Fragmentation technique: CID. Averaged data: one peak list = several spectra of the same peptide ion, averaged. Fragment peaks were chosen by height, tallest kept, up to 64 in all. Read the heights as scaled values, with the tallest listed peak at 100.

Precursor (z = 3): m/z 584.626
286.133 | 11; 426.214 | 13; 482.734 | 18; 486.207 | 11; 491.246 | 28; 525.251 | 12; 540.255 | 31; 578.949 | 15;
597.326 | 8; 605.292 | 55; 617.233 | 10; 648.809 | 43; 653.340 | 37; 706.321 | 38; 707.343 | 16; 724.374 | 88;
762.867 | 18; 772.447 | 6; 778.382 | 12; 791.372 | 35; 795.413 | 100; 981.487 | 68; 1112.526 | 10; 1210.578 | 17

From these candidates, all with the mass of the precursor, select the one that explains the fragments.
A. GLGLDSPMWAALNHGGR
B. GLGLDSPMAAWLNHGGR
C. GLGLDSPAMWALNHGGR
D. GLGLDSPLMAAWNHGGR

Answer: A
The b and y ion matches total 13 for A, 11 for B, 10 for C and 8 for D.

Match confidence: 99%
Fragment annotation:
426.214 y4
540.255 y5
653.340 y6
724.374 y7
795.413 y8
981.487 y9
491.246 y9++
1112.526 y10
605.292 y11++
648.809 y12++
706.321 y13++
762.867 y14++
791.372 y15++
707.343 y7-NH3
778.382 y8-NH3
482.734 y9-NH3++
286.133 GLD internal
486.207 PMWA internal